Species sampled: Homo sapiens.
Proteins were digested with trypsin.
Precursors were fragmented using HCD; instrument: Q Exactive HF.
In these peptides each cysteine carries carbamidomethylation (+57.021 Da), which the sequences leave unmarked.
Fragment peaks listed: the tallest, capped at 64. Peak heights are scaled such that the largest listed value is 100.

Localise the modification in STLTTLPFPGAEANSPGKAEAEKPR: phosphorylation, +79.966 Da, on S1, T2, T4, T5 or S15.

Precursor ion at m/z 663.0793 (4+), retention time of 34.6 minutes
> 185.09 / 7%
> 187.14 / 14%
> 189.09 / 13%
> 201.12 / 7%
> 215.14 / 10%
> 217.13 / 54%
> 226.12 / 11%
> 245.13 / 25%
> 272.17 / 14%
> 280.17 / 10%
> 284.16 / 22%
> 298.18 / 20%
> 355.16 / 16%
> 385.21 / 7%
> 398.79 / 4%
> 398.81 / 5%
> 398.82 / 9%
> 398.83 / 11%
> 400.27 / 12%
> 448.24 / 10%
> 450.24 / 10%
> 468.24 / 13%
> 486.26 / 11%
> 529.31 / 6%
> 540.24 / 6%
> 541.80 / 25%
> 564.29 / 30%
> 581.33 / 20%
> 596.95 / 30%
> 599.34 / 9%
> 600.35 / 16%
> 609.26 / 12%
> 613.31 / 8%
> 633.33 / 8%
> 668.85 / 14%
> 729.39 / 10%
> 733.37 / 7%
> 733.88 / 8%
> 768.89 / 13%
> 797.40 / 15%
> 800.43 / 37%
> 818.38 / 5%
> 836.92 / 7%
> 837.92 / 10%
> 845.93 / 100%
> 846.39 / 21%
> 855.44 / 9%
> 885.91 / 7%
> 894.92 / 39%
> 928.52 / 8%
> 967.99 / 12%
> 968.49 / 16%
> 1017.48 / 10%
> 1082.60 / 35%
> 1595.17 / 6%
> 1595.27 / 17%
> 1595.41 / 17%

With the modification on S15 there is a fit to y(17) 3+ at 596.95, y(16) 2+ at 846.39 and y(17) 2+ at 894.92; with it on T5 there is not. Localization to S15 is in line with y(17) 3+ at 596.95, y(16) 2+ at 846.39 and y(17) 2+ at 894.92; localization to T4 is not. Compatible with y(17) 3+ at 596.95, y(16) 2+ at 846.39 and y(17) 2+ at 894.92: S15. Not compatible: T2. With the modification at S15, the peptide reads STLTTLPFPGAEANS[Phospho]PGKAEAEKPR.

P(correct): 99%
Matched peaks:
187.14,TL-CO internal
189.09,b(2)
215.14,TL internal
217.13,PF-CO internal
226.12,PGA internal
245.13,PF internal
272.17,y(2)
284.16,b(3)-H2O
355.16,PGAE internal
385.21,b(4)-H2O
400.27,y(3)
486.26,b(5)-H2O
529.31,y(4)
540.24,PGAEAN internal
541.80,y(10) 2+
596.95,y(17) 3+
599.34,b(6)-H2O
600.35,y(5)
633.33,y(12)-H3PO4 2+
668.85,y(13)-H3PO4 2+
729.39,y(6)
733.37,y(14)-H3PO4 2+
733.88,y(14)-H3PO4 2+ isotope
768.89,y(15)-H3PO4 2+
797.40,y(16)-H3PO4 2+
800.43,y(7)
845.93,y(17)-H3PO4 2+
846.39,y(16) 2+
885.91,y(17)-H2O 2+
894.92,y(17) 2+
928.52,y(8)
967.99,y(19)-H3PO4 2+
968.49,y(19)-H3PO4 2+ isotope
1082.60,y(10)